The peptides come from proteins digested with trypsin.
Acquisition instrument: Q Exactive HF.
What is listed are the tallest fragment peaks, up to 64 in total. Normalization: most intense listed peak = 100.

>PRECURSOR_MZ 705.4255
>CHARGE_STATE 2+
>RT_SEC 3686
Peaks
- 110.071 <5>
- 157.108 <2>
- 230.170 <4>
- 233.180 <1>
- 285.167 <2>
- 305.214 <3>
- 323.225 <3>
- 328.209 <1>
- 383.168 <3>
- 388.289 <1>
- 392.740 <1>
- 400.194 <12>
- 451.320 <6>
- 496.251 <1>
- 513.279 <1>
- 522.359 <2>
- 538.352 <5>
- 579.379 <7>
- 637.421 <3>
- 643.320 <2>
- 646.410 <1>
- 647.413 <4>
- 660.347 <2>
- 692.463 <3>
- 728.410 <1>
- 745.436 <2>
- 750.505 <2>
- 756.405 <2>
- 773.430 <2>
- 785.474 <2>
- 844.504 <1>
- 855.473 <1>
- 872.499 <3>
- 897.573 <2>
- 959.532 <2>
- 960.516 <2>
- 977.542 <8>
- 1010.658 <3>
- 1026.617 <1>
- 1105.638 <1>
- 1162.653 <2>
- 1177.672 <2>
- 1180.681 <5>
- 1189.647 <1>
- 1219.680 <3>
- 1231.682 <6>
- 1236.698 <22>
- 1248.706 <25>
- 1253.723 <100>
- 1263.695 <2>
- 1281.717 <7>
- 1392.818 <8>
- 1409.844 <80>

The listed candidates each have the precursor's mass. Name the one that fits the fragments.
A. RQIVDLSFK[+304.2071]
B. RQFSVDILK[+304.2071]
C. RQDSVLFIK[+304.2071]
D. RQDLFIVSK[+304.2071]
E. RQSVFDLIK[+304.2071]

RQDLFIVSK[+304.2071], candidate D.

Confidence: 99%
Explained peaks: b2+ 285.167 | whole tag 305.214 | b3-NH3+ 383.168 | b3+ 400.194 | y1+ 451.320 | b4-NH3+ 496.251 | b4+ 513.279 | y2+ 538.352 | y3+ 637.421 | b5-NH3+ 643.320 | b5+ 660.347 | a6+ 745.436 | y4+ 750.505 | b6-NH3+ 756.405 | b6+ 773.430 | a7+ 844.504 | b7-NH3+ 855.473 | b7+ 872.499 | y5+ 897.573 | b8+ 959.532 | y6+ 1010.658 | parent+ 1409.844